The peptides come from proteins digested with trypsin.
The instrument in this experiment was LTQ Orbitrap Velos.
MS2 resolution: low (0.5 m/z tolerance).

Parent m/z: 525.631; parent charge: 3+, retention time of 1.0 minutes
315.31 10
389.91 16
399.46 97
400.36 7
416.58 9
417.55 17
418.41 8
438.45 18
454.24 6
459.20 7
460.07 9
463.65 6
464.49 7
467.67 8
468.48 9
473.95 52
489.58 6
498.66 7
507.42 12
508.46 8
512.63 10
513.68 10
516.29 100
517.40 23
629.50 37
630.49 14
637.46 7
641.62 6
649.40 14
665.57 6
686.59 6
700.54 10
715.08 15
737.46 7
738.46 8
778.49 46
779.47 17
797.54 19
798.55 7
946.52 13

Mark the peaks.
m/z 315.31: y6(2+)
m/z 389.91: b7(2+)
m/z 399.46: y8(2+)
m/z 438.45: b8(2+)
m/z 459.20: y4
m/z 473.95: b9(2+)
m/z 516.29: y5
m/z 517.40: y5 isotope
m/z 629.50: y6
m/z 630.49: y6 isotope
m/z 649.40: b6
m/z 665.57: b13(2+)
m/z 700.54: y7
m/z 715.08: b14(2+)
m/z 778.49: b7
m/z 779.47: b7 isotope
m/z 797.54: y8
m/z 798.55: y8 isotope
m/z 946.52: b9

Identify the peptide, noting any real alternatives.
GEIHIVEPALGNVVK [99%]

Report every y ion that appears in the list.
y4, y5, y6, y7 and y8.

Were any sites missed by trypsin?
No.

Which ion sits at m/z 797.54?
Ion: y8. m/z: 797.54. Corresponds to the last 8 residues (PALGNVVK), charge 1+.

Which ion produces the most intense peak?
The signal at m/z 516.29 corresponds to y5, namely the last 5 residues (GNVVK), charge 1+.